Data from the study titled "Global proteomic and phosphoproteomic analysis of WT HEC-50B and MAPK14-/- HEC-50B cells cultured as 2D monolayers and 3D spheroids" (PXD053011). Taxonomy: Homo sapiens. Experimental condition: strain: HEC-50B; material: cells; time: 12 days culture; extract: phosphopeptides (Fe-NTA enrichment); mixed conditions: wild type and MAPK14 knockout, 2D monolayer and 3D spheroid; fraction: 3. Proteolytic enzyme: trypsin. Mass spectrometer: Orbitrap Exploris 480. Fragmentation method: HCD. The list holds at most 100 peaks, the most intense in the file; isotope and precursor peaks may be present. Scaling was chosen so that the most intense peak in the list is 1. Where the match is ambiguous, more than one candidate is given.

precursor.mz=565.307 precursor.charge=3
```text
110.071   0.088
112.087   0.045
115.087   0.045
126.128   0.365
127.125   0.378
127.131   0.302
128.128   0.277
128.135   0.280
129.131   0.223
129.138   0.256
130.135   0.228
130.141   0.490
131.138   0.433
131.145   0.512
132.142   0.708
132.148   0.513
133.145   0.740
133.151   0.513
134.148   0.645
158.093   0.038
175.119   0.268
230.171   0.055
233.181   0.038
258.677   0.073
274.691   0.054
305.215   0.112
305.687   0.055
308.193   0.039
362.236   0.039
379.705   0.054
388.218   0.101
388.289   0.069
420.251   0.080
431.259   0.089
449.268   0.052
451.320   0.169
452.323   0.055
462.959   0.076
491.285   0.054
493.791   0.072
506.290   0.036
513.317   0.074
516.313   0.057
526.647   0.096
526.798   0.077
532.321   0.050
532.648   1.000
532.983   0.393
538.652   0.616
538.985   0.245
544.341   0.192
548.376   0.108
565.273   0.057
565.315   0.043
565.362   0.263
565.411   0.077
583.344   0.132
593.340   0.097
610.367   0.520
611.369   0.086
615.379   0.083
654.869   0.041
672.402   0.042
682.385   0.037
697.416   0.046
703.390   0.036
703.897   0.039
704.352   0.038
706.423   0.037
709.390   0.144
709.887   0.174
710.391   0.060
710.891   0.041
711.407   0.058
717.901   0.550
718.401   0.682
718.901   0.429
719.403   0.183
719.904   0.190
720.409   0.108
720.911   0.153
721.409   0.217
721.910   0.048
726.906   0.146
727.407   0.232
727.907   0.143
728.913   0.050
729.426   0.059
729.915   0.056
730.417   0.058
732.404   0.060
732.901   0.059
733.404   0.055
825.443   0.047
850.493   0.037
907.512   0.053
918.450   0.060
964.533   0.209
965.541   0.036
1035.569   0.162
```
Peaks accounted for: y1 = 175.119, y4 = 513.317, y5 = 610.367, y5++ = 305.687, y9++ = 491.285, y10++ = 526.798, y11++ = 583.344, b1 = 362.236, y1-NH3 = 158.093, y5-NH3 = 593.340, y7-NH3 = 850.493, y8-NH3 = 907.512, y9-NH3 = 964.533, y10-NH3 = 1035.569, b2-H3PO4 = 431.259, b3-H3PO4 = 544.341, b4-H3PO4 = 615.379, b5-H3PO4 = 672.402, b6-H3PO4 = 729.426, b8-H3PO4++ = 493.791, b11-H3PO4++ = 654.869, b12-H3PO4++ = 711.407, precursor-H3PO4+++ = 532.648, R-NH3 immonium = 112.087, intact tag = 305.215, reporter ion = 126.128, reporter ion = 127.125, reporter ion = 127.131, reporter ion = 128.128, reporter ion = 128.135, reporter ion = 129.131, reporter ion = 129.138, reporter ion = 130.135, reporter ion = 130.141, reporter ion = 131.138, reporter ion = 131.145, reporter ion = 132.142, reporter ion = 132.148, reporter ion = 133.145, reporter ion = 133.151, reporter ion = 134.148, precursor-H3PO4+++ isotope = 532.983, y5 isotope = 611.369, y9-NH3 isotope = 965.541
Leading candidate: [TMTpro]-GS[Phospho]LAGGTRPPQLR
Posterior probability: 99%
PTMs: a TMTpro tag on the N-terminus and phosphorylation on S2
Formula: C63[13C]7H122N21[15N]2O23P
Calculated monoisotopic mass: 1692.8997 Da
Source protein: G-protein coupled receptor 39 (GPR39, O43194)
Residues: 255-267
Species: Homo sapiens
Neutral mass: 1692.899 Da
Stretches of unproven order: G5-R8, P10-L12